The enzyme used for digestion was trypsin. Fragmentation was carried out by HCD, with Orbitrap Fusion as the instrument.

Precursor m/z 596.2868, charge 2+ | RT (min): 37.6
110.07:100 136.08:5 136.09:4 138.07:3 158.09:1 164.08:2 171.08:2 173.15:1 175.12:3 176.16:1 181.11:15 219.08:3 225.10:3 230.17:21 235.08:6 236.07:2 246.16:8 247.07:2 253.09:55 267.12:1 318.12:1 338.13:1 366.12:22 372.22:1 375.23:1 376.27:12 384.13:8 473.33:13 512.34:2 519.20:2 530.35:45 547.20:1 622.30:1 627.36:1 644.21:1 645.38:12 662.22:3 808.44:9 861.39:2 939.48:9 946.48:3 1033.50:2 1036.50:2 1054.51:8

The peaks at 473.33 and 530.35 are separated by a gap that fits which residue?
A gap of 57.02 fits glycine (G), residue mass 57.02.

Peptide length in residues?
Residues: 8.

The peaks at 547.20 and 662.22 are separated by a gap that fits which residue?
Measured gap 115.02 versus residue mass 115.03: a match to aspartate (D).

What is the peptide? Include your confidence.
HDMYDGPK[TMT6plex] 99%

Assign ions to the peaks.
- y1, 376.27
- y2, 473.33
- y3, 530.35
- y4, 645.38
- y5, 808.44
- y6, 939.48
- y7, 1054.51
- b2, 253.09
- b3, 384.13
- b4, 547.20
- b5, 662.22
- y3-H2O, 512.34
- y4-H2O, 627.36
- y7-H2O, 1036.50
- b2-H2O, 235.08
- b3-H2O, 366.12
- b5-H2O, 644.21
- a2, 225.10
- a4, 519.20
- internal DM-CO, 219.08
- internal DM, 247.07
- immonium H, 110.07
- immonium Y, 136.08
- cleaved tag, 230.17